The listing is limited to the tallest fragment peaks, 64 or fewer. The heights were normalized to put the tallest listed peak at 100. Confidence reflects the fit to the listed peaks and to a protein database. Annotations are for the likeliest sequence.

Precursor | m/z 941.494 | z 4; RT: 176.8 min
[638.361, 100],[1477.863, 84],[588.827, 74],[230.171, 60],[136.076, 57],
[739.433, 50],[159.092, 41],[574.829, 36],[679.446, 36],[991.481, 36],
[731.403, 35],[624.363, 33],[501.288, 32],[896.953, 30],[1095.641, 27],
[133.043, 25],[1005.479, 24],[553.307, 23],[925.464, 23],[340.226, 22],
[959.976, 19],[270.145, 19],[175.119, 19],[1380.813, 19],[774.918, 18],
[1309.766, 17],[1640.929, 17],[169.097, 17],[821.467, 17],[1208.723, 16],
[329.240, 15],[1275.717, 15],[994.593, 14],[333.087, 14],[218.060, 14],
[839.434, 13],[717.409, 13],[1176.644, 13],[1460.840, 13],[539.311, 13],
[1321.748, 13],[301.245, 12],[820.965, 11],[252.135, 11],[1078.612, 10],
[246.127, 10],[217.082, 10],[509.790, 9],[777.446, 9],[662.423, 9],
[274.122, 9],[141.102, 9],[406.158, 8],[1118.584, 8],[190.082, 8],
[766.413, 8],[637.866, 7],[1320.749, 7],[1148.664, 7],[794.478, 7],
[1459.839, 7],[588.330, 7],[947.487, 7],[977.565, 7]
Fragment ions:
* 133.043 = imm C(cam)
* 136.076 = imm Y
* 141.102 = int. PA-CO
* 159.092 = imm W
* 169.097 = int. PA
* 175.119 = y1
* 217.082 = int. SE
* 218.060 = int. GC[+57.0215]
* 230.171 = intact tag
* 252.135 = int. PAT-H2O
* 270.145 = int. PAT
* 274.122 = int. WS
* 301.245 = a1
* 329.240 = b1
* 333.087 = int. DGC[+57.0215]
* 340.226 = y3^2
* 501.288 = b3
* 509.790 = b5^2
* 539.311 = y7-H2O^2
* 553.307 = b6^2
* 588.827 = b7^2
* 638.361 = b8^2
* 662.423 = y3-NH3
* 679.446 = y3
* 731.403 = b9^2
* 739.433 = y11^2
* 766.413 = b10-NH3^2
* 774.918 = b10^2
* 777.446 = y4-NH3
* 794.478 = y4
* 820.965 = y12^2
* 821.467 = y12^2+i
* 839.434 = b11^2
* 896.953 = b12^2
* 925.464 = b13^2
* 977.565 = y6-NH3
* 994.593 = y6
* 1005.479 = b14^2
* 1078.612 = y7-NH3
* 1095.641 = y7
* 1176.644 = b7
* 1208.723 = y8
* 1275.717 = b8
* 1309.766 = y9
* 1380.813 = y10
* 1459.839 = y11-H2O
* 1460.840 = y11-NH3
* 1477.863 = y11
* 1640.929 = y12
Suggested sequence: [+229.1629]-VGDK[+229.1629]C[+57.0215]SAVWSEDGC[+57.0215]IYPATITSIDFK[+229.1629]R
Match confidence: 0.99
Modifications: a TMT 6/10/11-plex tag on the N-terminus, a TMT 6/10/11-plex tag on K4, carbamidomethylation on C5, carbamidomethylation on C14 and a TMT 6/10/11-plex tag on K26
Theoretical neutral mass: 3761.9366 Da
Explained intensity: 84%
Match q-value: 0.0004
Observed mass: 3761.947 Da

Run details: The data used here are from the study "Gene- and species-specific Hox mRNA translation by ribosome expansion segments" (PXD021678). Sample species: Mus musculus. Experimental condition: strain: C3H/10T1/2; material: cell lysate; extract: 4xS1m aptamer RNA pulldown, RNase A eluate. Proteins were subjected to digestion with trypsin. MS/MS on LTQ Orbitrap Elite, fragmentation by HCD.